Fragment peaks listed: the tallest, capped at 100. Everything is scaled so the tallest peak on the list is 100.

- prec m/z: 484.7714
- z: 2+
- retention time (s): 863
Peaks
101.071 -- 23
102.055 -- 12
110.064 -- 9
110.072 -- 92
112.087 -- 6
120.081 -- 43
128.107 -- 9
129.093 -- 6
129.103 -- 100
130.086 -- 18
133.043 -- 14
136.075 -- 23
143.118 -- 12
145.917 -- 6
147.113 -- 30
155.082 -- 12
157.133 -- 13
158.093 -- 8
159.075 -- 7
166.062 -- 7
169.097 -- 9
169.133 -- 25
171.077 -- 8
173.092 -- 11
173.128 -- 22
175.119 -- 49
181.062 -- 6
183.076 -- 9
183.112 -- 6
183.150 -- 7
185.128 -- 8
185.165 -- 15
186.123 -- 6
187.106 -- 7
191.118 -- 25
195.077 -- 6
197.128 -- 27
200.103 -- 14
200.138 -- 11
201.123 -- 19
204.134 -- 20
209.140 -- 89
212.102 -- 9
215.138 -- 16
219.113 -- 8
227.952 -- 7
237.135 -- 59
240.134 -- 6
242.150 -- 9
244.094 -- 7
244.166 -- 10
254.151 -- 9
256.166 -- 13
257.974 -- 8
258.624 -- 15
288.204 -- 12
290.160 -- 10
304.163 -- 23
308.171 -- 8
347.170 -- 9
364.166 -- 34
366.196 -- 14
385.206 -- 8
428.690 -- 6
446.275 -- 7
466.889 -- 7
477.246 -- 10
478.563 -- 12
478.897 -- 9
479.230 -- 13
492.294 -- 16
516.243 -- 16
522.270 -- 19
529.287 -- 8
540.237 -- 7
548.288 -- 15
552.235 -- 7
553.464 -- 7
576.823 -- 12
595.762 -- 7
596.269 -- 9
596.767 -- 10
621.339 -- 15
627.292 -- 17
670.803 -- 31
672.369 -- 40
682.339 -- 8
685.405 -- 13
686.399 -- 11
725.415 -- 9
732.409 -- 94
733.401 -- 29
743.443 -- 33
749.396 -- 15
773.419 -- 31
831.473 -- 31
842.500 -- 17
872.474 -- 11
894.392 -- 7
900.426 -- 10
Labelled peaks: immonium H at 110.07 | y1-H2O at 129.10 | y1-NH3 at 130.09 | immonium C(cam) at 133.04 | y1 at 147.11 | y2-H2O at 186.12 | y2-NH3 at 187.11 | y2 at 204.13 | a2 at 209.14 | b2 at 237.14 | internal AIA at 256.17 | b3-H2O at 290.16 | b3 at 308.17 | y3 at 364.17 | y4 at 477.25 | b5 at 492.29 | y5 at 548.29 | y7 at 732.41 | y8 at 831.47
Proposed sequence: HVAIALC[+57.0215]GK
Estimated confidence: 0.99
Monoisotopic mass: 967.5273 Da | Error: +1.0 ppm | Matched intensity: 38% | Bonds covered: 8 of 8 | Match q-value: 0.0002 | Protein: Bifunctional aspartokinase/homoserine dehydrogenase (VC_2684, Q9KNP7) | Protein positions: 450-458 | Stretches of unproven order: none

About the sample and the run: Sample organism: Vibrio cholerae O1 biovar El Tor str. N16961. Sample details: strain: N16961; material: membrane fraction; fraction: gel band 10. Proteolysis was carried out with trypsin. Acquisition instrument: Orbitrap Fusion Lumos.